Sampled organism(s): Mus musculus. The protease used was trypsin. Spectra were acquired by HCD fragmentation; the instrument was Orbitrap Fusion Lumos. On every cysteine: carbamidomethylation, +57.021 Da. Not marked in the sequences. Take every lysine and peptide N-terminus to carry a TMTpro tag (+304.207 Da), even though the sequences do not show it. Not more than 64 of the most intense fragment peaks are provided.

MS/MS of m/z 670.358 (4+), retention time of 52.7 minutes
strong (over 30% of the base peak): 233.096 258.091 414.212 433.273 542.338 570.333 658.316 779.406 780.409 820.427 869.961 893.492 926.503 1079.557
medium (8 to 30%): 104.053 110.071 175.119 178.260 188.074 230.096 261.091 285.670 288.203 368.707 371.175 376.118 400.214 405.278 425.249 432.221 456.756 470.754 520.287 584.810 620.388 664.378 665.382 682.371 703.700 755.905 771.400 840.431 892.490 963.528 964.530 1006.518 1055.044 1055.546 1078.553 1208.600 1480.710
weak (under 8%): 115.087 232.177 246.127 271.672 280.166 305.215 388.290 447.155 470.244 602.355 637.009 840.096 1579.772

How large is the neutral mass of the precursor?
It is 2677.403 Da, since (m/z − 1.00728) × 4 gives that value.

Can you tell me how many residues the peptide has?
Number of residues: 16.

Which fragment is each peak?
y1 175.119
y3 432.221
y5 658.316
y6 771.400
y7^2 602.355
y8^2 682.371
y9^2 755.905
y10^2 820.427
y11^2 869.961
y12^2 926.503
y13^2 1006.518
y14^2 1055.044
y14^3 703.700
b1 433.273
b2 570.333
b2^2 285.670
b4^2 414.212
b5^2 470.754
b6^2 520.287
b7^2 584.810
a1 405.278
a2 542.338
int(PC-CO) 230.096
int(PC) 258.091
int(PCL) 371.175
int(PCLV) 470.244
imm. H 110.071
tag ion 305.215
y14^2+i 1055.546

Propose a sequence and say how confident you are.
QHPCLVEFCKLPEQER (0.99)

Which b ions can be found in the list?
b1, b2, b4, b5, b6 and b7.